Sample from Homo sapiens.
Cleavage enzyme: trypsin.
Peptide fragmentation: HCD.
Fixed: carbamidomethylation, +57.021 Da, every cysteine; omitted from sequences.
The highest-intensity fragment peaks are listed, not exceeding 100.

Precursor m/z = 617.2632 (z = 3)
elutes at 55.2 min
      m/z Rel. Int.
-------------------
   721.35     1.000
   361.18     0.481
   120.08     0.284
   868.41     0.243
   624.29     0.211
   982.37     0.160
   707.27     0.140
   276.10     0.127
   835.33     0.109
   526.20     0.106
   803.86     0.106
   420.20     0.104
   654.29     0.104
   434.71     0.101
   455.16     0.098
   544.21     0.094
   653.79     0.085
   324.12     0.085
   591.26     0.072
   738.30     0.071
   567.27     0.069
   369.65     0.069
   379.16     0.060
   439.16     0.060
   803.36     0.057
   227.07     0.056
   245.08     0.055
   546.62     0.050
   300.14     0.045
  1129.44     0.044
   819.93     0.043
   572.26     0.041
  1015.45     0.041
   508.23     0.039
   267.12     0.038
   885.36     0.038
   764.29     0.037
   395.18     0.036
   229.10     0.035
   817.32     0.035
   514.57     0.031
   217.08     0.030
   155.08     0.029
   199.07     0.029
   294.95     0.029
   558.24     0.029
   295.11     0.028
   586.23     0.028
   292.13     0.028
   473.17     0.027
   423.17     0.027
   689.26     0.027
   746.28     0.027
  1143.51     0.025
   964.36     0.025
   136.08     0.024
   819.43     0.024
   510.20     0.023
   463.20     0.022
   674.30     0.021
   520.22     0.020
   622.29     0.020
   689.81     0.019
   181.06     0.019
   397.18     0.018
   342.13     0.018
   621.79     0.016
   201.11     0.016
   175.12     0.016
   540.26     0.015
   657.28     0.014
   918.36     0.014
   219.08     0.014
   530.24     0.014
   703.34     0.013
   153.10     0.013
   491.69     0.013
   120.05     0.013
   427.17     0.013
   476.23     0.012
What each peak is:
m/z 175.12: y(1) +R
m/z 420.20: y(4) +GGM
m/z 567.27: y(5) +F
m/z 624.29: y(6) +G
m/z 721.35: y(7) +P
m/z 361.18: y(7)++
m/z 868.41: y(8) +F
m/z 434.71: y(8)++
m/z 1015.45: y(9) +M(ox)
m/z 508.23: y(9)++
m/z 1143.51: y(11) +GA
m/z 572.26: y(11)++
m/z 653.79: y(12)++ +Y
m/z 803.36: y(15)++ +PMA
m/z 245.08: b(2) +ED
m/z 342.13: b(3) +P
m/z 473.17: b(4) +M
m/z 544.21: b(5) +A
m/z 707.27: b(6) +Y
m/z 764.29: b(7) +G
m/z 835.33: b(8) +A
m/z 982.37: b(9) +M(ox)
m/z 1129.44: b(10) +F
m/z 476.23: y(9)-CH4SO++
m/z 540.26: y(11)-CH4SO++
m/z 621.79: y(12)-CH4SO++
m/z 227.07: b(2)-H2O
m/z 324.12: b(3)-H2O
m/z 455.16: b(4)-H2O
m/z 526.20: b(5)-H2O
m/z 689.26: b(6)-H2O
m/z 746.28: b(7)-H2O
m/z 817.32: b(8)-H2O
m/z 918.36: b(9)-CH4SO
m/z 964.36: b(9)-H2O
m/z 217.08: a(2)
m/z 155.08: int(PG)
m/z 201.11: int(PM-CO)
m/z 219.08: int(AM(ox))
m/z 229.10: int(PM)
m/z 267.12: int(M(ox)F-CO)
m/z 276.10: int(GAM(ox))
m/z 292.13: int(AYG)
m/z 295.11: int(M(ox)F)
m/z 300.14: int(PMA)
m/z 423.17: int(MAYG)
m/z 439.16: int(YGAM(ox))
m/z 463.20: int(PMAY)
m/z 520.22: int(PMAYG)
m/z 591.26: int(PMAYGA)
m/z 120.08: imm. F
m/z 136.08: imm. Y
m/z 622.29: y(12)-CH4SO++ 13C
m/z 654.29: y(12)++ 13C
m/z 803.86: y(15)++ 13C
Shortlist: {"EDPMAYGAM(ox)FPGFGGMR": 0.99}
PTMs: oxidation on M9
Formula: C81H116N20O24S3
Calculated monoisotopic mass: 1848.7633 Da
Intensity explained: 87%
Bonds covered: 13 of 16
Organism: Homo sapiens
Residues the ladder does not order: E1-D2, G14-M16